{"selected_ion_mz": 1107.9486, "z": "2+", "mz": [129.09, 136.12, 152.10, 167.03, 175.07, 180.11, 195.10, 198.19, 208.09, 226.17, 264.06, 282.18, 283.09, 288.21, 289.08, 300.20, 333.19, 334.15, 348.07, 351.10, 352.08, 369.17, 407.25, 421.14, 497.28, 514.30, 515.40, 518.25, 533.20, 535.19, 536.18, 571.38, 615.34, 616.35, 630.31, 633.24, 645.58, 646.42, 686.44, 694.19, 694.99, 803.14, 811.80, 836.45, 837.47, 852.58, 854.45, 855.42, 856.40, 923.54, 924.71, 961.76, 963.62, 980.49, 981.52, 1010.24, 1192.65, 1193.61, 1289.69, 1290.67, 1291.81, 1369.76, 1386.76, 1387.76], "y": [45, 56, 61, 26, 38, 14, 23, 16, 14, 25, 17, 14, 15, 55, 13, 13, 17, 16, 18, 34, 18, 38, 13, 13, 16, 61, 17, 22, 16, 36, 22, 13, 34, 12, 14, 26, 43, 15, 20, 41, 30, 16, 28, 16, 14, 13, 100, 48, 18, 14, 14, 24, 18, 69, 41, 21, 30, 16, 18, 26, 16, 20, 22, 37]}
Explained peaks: y1 (175.07), y2 (288.21), y4 (514.30), y5 (615.34), y6 (686.44), y8 (854.45), y12 (1290.67), y13 (1387.76), b3 (300.20), y4-NH3 (497.28), y8-H2O (836.45), y9-H3PO4 (923.54), y10-H3PO4 (980.49), y12-H3PO4 (1192.65), y13-H3PO4 (1289.69), y14-H3PO4 (1386.76), b3-H2O (282.18), b3-NH3 (283.09), b4-H3PO4 (369.17), b6-H3PO4 (633.24), y13-H3PO4 2+ or y12 2+ (645.58), y13 2+ or y14-H3PO4 2+ (694.19), y4 isotope (515.40), y5 isotope (616.35), y8 isotope (855.42), y10-H3PO4 isotope (981.52), y12 isotope (1291.81)
Plausible peptides:
1) GNKS[Phospho]PS[Phospho]PPPDGS[Phospho]PAATPEIR, 0.99
Modified residues: phosphorylation on S4, phosphorylation on S6 and phosphorylation on S12
Molecular formula: C84H138N25O39P3
Calculated monoisotopic mass: 2213.8797 Da
Error: +1.3 ppm
Matched intensity: 52%
Backbone bonds with an ion: 9 of 19
Species: Mus musculus
Measured neutral mass: 2213.883 Da

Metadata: Sample from Mus musculus. Note that the instrument was Orbitrap Fusion Lumos. Fragment masses are of low resolution, good to about 0.5 m/z.